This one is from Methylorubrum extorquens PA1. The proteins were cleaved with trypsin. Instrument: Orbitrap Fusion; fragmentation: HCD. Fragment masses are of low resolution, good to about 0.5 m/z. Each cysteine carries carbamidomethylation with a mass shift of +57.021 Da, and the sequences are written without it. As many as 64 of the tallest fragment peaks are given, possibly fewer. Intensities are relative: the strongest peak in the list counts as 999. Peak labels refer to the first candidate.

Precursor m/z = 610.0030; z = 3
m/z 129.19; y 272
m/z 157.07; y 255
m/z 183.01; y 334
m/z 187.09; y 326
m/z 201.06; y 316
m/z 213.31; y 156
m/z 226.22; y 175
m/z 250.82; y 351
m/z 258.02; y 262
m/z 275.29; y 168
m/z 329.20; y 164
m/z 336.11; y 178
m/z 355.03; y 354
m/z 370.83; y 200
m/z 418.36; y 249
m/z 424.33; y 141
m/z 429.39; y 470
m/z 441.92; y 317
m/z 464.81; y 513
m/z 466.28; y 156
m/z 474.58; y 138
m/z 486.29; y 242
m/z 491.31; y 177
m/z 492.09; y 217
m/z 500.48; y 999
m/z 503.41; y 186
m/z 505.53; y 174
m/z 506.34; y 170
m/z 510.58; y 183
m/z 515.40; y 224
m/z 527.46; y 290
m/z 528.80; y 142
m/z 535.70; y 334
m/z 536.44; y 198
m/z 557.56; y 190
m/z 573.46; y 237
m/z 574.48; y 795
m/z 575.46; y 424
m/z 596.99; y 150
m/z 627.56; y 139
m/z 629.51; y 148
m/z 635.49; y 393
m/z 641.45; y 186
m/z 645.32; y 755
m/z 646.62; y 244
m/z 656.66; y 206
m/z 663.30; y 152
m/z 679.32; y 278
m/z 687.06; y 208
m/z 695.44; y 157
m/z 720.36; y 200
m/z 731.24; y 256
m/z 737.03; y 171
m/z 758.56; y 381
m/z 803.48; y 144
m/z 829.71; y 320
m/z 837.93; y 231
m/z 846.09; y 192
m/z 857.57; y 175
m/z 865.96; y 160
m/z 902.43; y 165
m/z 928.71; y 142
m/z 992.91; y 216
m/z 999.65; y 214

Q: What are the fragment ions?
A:
418.36,y4+
574.48,y6+
645.32,y7+
758.56,y8+
829.71,y9+
857.57,b8+
429.39,b8++
928.71,b9+
464.81,b9++
999.65,b10+
500.48,b10++
535.70,b11++
656.66,b14++
129.19,y1-H2O+
486.29,b4+ or y11++

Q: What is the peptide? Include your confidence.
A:
- TRLDNAADAAALAGVVTAK	0.99

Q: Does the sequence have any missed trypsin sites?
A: The sequence shows 1: after R2.